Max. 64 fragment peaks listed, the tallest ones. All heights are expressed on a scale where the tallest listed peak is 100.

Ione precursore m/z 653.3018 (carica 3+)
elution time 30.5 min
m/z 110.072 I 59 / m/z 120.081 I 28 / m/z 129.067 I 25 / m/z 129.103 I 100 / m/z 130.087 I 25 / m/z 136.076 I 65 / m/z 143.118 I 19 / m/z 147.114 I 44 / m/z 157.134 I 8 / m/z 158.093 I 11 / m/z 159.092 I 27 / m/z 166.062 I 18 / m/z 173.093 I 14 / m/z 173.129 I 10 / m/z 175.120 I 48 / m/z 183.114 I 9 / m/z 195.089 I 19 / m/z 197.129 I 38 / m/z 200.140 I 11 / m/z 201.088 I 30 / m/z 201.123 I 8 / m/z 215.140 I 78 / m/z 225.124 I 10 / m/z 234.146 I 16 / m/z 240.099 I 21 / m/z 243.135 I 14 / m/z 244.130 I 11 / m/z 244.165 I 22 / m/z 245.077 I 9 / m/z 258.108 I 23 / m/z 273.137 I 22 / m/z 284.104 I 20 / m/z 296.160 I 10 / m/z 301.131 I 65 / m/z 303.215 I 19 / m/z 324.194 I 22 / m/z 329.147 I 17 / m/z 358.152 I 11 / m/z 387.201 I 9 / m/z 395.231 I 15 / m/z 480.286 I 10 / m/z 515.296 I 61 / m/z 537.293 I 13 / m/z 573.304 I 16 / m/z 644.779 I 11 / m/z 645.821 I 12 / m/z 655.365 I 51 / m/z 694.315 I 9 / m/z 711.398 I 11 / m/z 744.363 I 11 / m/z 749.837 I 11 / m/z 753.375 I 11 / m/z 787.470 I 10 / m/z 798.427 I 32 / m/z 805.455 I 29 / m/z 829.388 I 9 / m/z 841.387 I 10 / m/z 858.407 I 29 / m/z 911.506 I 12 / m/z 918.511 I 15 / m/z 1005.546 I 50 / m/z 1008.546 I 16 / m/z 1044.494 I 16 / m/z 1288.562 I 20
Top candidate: EIAEQVDEWNNDPDRK (99%)
Chemical formula: C82H124N24O32
Mass error: +1.1 ppm
Matched intensity: 35%
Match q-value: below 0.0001
Species: Triticum aestivum
Neutral mass: 1956.884 Da
Residues whose order the peaks leave open: E1-I2, A3-Q5, D7-E8, N11-D12, P13-D14
Fragment annotation: y1-H2O 129.103, y1-NH3 130.087, y1 147.114, imm. W 159.092, a2 215.140, b2-H2O 225.124, b2 243.135, b3-H2O 296.160, y2 303.215, internal AEQ 329.147, y4 515.296, y10++ 644.779, y11++ 694.315, y6 744.363, y12-NH3++ 749.837, y7-NH3 841.387, y7 858.407, y8 1044.494, y10 1288.562

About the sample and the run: Protein cleavage by trypsin. Precursor fragmentation: HCD.